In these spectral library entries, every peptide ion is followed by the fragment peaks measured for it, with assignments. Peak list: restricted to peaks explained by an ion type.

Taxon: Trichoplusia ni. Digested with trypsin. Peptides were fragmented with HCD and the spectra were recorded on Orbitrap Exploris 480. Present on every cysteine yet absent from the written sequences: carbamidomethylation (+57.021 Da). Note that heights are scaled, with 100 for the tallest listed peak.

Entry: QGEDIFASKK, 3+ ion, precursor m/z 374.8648
120.081 / 100 <Imm-F>
129.102 / 45 <y(1)-18>
130.086 / 5 <y(1)-17>
141.066 / 8 <int AS-18>
147.113 / 11 <y(1)>
159.076 / 4 <int AS>
168.077 / 3 <b(2)-18>
169.061 / 10 <b(2)-17>
186.087 / 2 <b(2)>
187.071 / 4 <int GE>
191.118 / 4 <int FA-28>
198.124 / 4 <int SK-18>
201.123 / 13 <int DI-28>
216.134 / 17 <int SK>
217.142 / 6 <y(4)^2>
219.113 / 3 <int FA>
227.066 / 2 <int ED-18>
229.118 / 2 <int DI>
245.077 / 4 <int ED>
257.197 / 2 <y(2)-18>
269.161 / 2 <int ASK-18>
275.207 / 9 <y(2)>
287.171 / 3 <int ASK>
290.676 / 9 <y(5)^2>
297.119 / 4 <b(3)-18>
298.103 / 10 <b(3)-17>
302.098 / 4 <int GED>
315.130 / 2 <b(3)>
344.228 / 2 <y(3)-18>
347.219 / 2 <y(6)^2>
362.239 / 19 <y(3)>
412.146 / 31 <b(4)-18>
413.126 / 14 <b(4)-17>
415.266 / 5 <y(4)-18>
430.156 / 9 <b(4)>
433.276 / 43 <y(4)>
460.246 / 2 <y(8)-18^2>
497.762 / 2 <y(9)^2>
515.246 / 3 <a(5)>
525.230 / 10 <b(5)-18>
543.241 / 3 <b(5)>
562.334 / 2 <y(5)-18>
580.345 / 27 <y(5)>
672.299 / 2 <b(6)-18>
693.428 / 2 <y(6)>
808.456 / 4 <y(7)>
Match probability: 99%

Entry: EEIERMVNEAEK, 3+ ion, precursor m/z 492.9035
129.102 / 53 <y(1)-18>
130.086 / 40 <y(1)-17>
147.113 / 63 <y(1)>
201.087 / 8 <int EA>
215.139 / 7 <int EI-28>
231.097 / 29 <a(2)>
241.082 / 33 <b(2)-18>
243.134 / 7 <int EI>
244.093 / 20 <int NE>
258.145 / 34 <y(2)-18>
259.092 / 12 <b(2)>
276.155 / 28 <y(2)>
286.152 / 15 <int ER>
315.130 / 13 <int NEA>
320.158 / 9 <b(5)-18^2>
347.192 / 36 <y(3)>
354.166 / 11 <b(3)-18>
399.235 / 9 <int IER>
444.173 / 6 <int NEAE>
458.223 / 8 <y(4)-18>
476.234 / 15 <y(4)>
480.236 / 9 <y(8)-17^2>
488.747 / 40 <y(8)^2>
544.263 / 20 <y(9)-18^2>
553.269 / 100 <y(9)^2>
573.251 / 10 <y(5)-17>
590.278 / 57 <y(5)>
600.807 / 6 <y(10)-18^2>
601.301 / 6 <y(10)-17^2>
609.811 / 80 <y(10)^2>
639.310 / 92 <b(5)-18>
674.331 / 12 <y(11)^2>
689.345 / 14 <y(6)>
770.350 / 35 <b(6)-18>
820.386 / 8 <y(7)>
869.417 / 9 <b(7)-18>
Match probability: 99%

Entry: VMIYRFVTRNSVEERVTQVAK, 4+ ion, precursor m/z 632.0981
120.081 / 11 <Imm-F>
129.102 / 90 <y(1)-18>
130.086 / 65 <y(1)-17>
147.113 / 74 <y(1)>
200.139 / 9 <y(2)-18>
201.123 / 5 <y(2)-17>
203.121 / 24 <a(2)>
218.150 / 36 <y(2)>
231.116 / 16 <b(2)>
465.771 / 38 <y(8)^2>
583.828 / 8 <b(9)^2>
627.663 / 5 <b(15)^3>
627.842 / 15 <p-17^4>
627.999 / 9 <b(15)^3 13C>
628.092 / 8 <p-17^4 13C>
660.690 / 8 <b(16)^3>
680.363 / 6 <y(12)^2>
694.371 / 14 <b(17)^3>
694.705 / 29 <b(17)^3 13C>
728.059 / 39 <y(18)^3>
737.056 / 100 <b(18)^3>
770.080 / 79 <b(19)^3>
793.758 / 91 <b(20)^3>
798.422 / 44 <b(13)^2>
809.438 / 11 <y(20)^3>
862.944 / 10 <b(14)^2>
932.477 / 5 <b(15)-17^2>
982.015 / 6 <b(16)-17^2>
Match probability: 99%

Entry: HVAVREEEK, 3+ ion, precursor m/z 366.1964
129.102 / 52 <y(1)-18>
130.086 / 53 <y(1)-17>
143.118 / 13 <int VA-28>
147.113 / 32 <y(1)>
171.113 / 5 <int VA>
209.139 / 100 <a(2)>
237.134 / 46 <b(2)>
258.145 / 17 <y(2)-18>
276.155 / 12 <y(2)>
282.174 / 8 <b(5)^2>
290.160 / 7 <b(3)-18>
308.171 / 8 <b(3)>
327.214 / 4 <int AVR>
346.696 / 11 <b(6)^2>
387.189 / 3 <y(3)-18>
407.240 / 3 <b(4)>
411.216 / 33 <b(7)^2>
421.720 / 3 <y(7)-18^2>
426.281 / 3 <int VAVR>
430.727 / 30 <y(7)^2>
456.256 / 5 <int AVRE>
471.255 / 3 <y(8)-18^2>
475.738 / 17 <b(8)^2>
480.261 / 34 <y(8)^2>
534.240 / 3 <y(4)>
673.318 / 4 <y(5)-17>
690.341 / 4 <y(5)>
772.387 / 3 <y(6)-17>
789.409 / 8 <y(6)>
821.424 / 3 <b(7)>
842.435 / 4 <y(7)-18>
843.422 / 4 <y(7)-17>
860.449 / 11 <y(7)>
Match probability: 99%